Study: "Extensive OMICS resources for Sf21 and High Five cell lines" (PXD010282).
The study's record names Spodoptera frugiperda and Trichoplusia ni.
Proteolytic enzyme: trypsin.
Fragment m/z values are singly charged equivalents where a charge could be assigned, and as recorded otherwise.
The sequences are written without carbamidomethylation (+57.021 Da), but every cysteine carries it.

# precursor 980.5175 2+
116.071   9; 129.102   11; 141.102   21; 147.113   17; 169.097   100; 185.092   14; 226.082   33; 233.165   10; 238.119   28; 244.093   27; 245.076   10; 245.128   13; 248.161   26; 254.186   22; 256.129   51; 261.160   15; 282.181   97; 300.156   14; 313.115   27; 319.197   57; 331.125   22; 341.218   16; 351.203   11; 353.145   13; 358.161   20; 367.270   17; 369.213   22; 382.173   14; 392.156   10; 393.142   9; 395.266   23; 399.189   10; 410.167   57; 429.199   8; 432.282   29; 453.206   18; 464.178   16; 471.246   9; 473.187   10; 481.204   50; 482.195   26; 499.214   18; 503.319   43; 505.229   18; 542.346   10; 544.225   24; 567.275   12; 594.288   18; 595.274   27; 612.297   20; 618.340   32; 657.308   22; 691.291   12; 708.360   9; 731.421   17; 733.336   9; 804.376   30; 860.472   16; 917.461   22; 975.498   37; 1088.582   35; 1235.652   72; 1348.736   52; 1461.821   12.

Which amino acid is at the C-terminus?
Lysine (K).

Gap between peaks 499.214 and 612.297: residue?
The observed gap, 113.083, agrees with the residue mass of leucine or isoleucine (L/I), 113.084.

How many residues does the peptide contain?
Its length is 18 residues.

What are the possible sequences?
  ENSPAIIFIDEIDAIATK 99%

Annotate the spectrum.
169.097: int PA; 282.181: int PAI; 1235.652: y11; 319.197: y3; 410.167: b4-H2O; 1348.736: y12; 256.129: int SPA; 481.204: b5-H2O; 503.319: y5; 975.498: y9; 1088.582: y10; 226.082: b2-H2O; 618.340: y6; 432.282: y4; 238.119: int SPA-H2O; 244.093: b2; 595.274: b6-NH3; 313.115: b3-H2O; 248.161: y2; 395.266: int PAII; 331.125: b3; 369.213: int SPAI; 141.102: int PA-CO; 358.161: int IDE; 612.297: b6; 505.229: int FIDE; 499.214: b5; 594.288: b6-H2O; 147.113: y1; 860.472: y8; 261.160: int IF; 185.092: int SP; 300.156: int IDA; 1461.821: y13; 129.102: y1-H2O; 245.076: int DE; 233.165: int IF-CO; 473.187: int DEID; 708.360: b7-NH3; 471.246: int IDEI; 429.199: int EIDA